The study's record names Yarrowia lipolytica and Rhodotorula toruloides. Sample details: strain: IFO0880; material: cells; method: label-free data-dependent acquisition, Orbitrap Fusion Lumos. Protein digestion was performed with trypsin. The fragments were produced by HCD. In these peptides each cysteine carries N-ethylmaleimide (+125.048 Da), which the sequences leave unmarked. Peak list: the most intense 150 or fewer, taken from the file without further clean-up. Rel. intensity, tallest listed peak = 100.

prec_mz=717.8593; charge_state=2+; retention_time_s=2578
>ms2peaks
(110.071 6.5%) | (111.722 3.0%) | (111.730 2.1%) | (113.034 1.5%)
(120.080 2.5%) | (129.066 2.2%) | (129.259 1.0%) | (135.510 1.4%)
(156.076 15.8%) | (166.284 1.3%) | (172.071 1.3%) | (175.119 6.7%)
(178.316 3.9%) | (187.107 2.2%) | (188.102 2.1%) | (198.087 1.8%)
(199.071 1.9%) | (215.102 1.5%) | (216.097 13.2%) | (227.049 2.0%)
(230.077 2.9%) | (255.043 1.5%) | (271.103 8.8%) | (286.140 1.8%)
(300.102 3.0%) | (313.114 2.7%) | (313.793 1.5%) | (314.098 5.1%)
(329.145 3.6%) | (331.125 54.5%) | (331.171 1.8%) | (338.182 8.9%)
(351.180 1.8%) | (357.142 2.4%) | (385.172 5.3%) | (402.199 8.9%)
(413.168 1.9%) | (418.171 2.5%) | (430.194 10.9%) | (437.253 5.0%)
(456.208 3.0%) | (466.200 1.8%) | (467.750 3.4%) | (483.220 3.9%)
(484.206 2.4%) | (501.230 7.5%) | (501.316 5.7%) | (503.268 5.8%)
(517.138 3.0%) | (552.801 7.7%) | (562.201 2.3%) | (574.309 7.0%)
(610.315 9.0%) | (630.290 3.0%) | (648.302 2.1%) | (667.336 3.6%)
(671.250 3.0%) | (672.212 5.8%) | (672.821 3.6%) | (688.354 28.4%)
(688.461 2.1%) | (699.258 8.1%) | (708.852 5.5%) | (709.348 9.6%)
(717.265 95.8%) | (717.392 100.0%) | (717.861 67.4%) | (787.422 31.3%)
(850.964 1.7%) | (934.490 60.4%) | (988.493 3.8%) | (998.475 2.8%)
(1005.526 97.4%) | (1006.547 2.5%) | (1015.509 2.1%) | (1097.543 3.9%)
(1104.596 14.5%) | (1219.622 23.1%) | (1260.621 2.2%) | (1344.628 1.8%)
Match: TNDVAFVNHVYR
Assignment confidence: confident, 99%
Modifications: none | Molecular formula: C64H95N19O19 | Calculated mass: 1433.7052 Da | Mass error: -0.8 ppm | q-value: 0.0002 | Neutral mass: 1433.704 Da | Stretches of unproven order: none
Assigned peaks: 110.071 immonium H, 120.080 immonium F, 175.119 y(1), 187.107 int. DV-CO, 188.102 a(2), 198.087 b(2)-H2O, 199.071 b(2)-NH3, 215.102 int. DV, 216.097 b(2), 230.077 int. ND, 286.140 int. DVA, 313.114 b(3)-H2O, 314.098 b(3)-NH3, 329.145 int. NDV, 331.125 b(3), 338.182 y(2), 351.180 int. VNH, 402.199 a(4), 413.168 b(4)-NH3, 430.194 b(4), 437.253 y(3), 467.750 y(7)^2+, 483.220 b(5)-H2O, 484.206 b(5)-NH3, 501.230 b(5), 503.268 y(8)^2+, 552.801 y(9)^2+, 574.309 y(4), 610.315 y(10)^2+, 630.290 b(6)-H2O, 648.302 b(6), 667.336 y(11)^2+, 688.354 y(5), 708.852 precursor-H2O^2+, 709.348 precursor-NH3^2+, 717.861 precursor^2+, 787.422 y(6), 934.490 y(7), 988.493 y(8)-NH3, 998.475 b(9), 1005.526 y(8), 1097.543 b(10), 1104.596 y(9), 1219.622 y(10)